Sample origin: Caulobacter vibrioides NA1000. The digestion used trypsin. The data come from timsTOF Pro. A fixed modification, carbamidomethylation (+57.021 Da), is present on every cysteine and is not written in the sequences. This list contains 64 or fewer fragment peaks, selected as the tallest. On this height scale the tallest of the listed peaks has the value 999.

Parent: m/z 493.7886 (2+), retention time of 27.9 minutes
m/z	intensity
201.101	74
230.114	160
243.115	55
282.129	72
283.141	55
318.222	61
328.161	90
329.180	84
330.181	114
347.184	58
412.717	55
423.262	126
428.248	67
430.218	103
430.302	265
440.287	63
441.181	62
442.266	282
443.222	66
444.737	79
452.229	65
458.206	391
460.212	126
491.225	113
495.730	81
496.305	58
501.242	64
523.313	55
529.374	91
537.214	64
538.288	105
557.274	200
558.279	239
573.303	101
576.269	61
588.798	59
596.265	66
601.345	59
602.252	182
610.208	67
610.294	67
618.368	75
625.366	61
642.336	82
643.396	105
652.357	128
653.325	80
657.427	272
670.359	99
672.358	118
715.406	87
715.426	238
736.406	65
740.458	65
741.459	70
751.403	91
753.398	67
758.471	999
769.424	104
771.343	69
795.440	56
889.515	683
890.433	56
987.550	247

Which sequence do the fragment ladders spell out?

Precursor m/z 493.7886, charge 2+, neutral mass 985.563 Da.

Series: y; read from: C-terminus; start: water plus a proton (19.018):
y 430.302: +411.284 = a gap that this step does not resolve
y 529.374: +99.072 = V
y 657.427: +128.053 = Q
y 758.471: +101.044 = T
y 889.515: +131.044 = M
From the last y ion to the whole peptide (MH+): 97.05 = P

b series, N-terminal residue first, counted from a proton (1.007):
b 458.206: +457.199 = a gap that this step does not resolve
b 557.274: +99.068 = V
b 670.359: +113.085 = L/I
b 769.424: +99.065 = V
From the last b ion to the whole peptide (MH+ - H2O): 199.14 = possibly A + K (order not shown)

Partial sequence: PMTQVLV{199.14}. I and L are not distinguished.

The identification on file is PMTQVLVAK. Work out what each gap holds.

- AK: calculated 199.132, observed 199.14
Calculated mass 985.563 Da; observed 985.563 Da.

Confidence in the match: confident
Assignments: int(TQ) at 230.114; int(TQV) at 329.180; y4 at 430.302; int(QVLV) at 440.287; b4-NH3 at 441.181; int(TQVL) at 442.266; b4 at 458.206; y5 at 529.374; b5 at 557.274; b6-NH3 at 653.325; y6 at 657.427; b6 at 670.359; y7-H2O at 740.458; y7 at 758.471; b7 at 769.424; y8 at 889.515